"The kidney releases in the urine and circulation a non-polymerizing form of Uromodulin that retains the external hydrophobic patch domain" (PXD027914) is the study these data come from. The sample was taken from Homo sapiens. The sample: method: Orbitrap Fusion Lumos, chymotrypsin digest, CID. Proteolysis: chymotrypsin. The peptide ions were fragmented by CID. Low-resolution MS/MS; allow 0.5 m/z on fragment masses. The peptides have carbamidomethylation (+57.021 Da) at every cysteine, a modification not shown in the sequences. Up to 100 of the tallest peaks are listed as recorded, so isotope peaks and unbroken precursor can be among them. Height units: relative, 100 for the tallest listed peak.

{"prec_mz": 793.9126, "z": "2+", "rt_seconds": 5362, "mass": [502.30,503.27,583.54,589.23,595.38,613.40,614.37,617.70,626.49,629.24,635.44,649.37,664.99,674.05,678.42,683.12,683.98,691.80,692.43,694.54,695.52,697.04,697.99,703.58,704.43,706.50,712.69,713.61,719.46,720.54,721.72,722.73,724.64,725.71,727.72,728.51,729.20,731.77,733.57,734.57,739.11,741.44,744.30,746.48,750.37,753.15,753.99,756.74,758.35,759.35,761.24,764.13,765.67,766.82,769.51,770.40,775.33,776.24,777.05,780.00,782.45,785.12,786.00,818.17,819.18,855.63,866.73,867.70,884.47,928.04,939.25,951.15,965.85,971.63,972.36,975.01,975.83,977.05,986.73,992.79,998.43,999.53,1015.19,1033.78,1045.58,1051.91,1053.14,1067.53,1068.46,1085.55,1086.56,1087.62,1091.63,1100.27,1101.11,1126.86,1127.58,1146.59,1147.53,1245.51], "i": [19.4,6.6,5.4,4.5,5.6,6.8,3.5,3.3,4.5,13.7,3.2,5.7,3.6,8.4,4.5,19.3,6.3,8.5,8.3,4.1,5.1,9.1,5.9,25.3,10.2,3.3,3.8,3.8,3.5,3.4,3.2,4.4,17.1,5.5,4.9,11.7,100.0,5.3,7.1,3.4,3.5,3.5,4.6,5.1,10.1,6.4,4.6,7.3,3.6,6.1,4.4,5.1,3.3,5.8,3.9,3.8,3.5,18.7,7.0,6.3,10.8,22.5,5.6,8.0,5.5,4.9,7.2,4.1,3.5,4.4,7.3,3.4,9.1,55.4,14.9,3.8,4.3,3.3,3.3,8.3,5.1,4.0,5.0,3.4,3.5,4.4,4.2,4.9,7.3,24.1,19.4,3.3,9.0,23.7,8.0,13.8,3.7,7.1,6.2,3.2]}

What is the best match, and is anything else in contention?
ELVVTARDGGSPSLW
Reliability: 0.99
Could also be: none

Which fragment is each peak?
* 502.30 = y4
* 503.27 = y4 M+1
* 589.23 = y5
* 595.38 = b6-H2O
* 613.40 = b6
* 614.37 = b6 M+1
* 703.58 = y7
* 704.43 = y7 M+1
* 729.20 = y14(2+)
* 769.51 = b7
* 785.12 = precursor-H2O(2+)
* 884.47 = b8
* 1045.58 = y10
* 1067.53 = b11-H2O
* 1085.55 = b11
* 1086.56 = b11 M+1
* 1146.59 = y11
* 1147.53 = y11 M+1

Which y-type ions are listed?
y4, y5, y7, y10, y11 and y14.

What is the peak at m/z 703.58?
m/z 703.58 represents y7, namely the last 7 residues (GGSPSLW), charge 1+.

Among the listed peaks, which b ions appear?
b6, b7, b8 and b11.

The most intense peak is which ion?
The peak at m/z 729.20 is the ion y14(2+), which here means the last 14 residues (LVVTARDGGSPSLW), charge 2+.